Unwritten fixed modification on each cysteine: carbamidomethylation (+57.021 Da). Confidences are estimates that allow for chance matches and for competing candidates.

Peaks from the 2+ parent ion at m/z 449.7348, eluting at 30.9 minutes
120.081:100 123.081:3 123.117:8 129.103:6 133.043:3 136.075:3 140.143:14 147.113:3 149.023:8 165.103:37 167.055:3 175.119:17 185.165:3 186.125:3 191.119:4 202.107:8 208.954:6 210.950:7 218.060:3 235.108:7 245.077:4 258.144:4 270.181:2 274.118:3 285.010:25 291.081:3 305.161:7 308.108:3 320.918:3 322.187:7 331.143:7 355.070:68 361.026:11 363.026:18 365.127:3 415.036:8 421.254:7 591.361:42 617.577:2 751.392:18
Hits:
- FCGLVFR (99%)
Modifications: only the fixed ones
Molecular formula: C42H63N11O9S
Mass error: +2.2 ppm
Share of listed intensity explained: 45%
Bond coverage: 6 of 6
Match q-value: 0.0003
From protein: Zinc finger protein 644 (ZNF644, Q9H582)
Species: Homo sapiens
Stretches of unproven order: none
Fragment ions:
ion	m/z
immonium F	120.081
immonium C(cam)	133.043
y1	175.119
int(CG)	218.060
int(GLV)	270.181
y2-NH3	305.161
b2	308.108
y2	322.187
int(CGL)	331.143
b3	365.127
y3	421.254
y5	591.361
y6	751.392

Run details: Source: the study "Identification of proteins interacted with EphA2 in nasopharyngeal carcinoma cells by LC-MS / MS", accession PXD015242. Taxonomy: Homo sapiens. Recorded for this sample: strain: 5-8F nasopharyngeal carcinoma cell line; material: cell lysate; health: nasopharyngeal carcinoma; extract: anti-EphA2 co-immunoprecipitate, SDS-PAGE in-gel tryptic digest. Cleaved with trypsin. Recorded with HCD fragmentation (instrument: Q Exactive).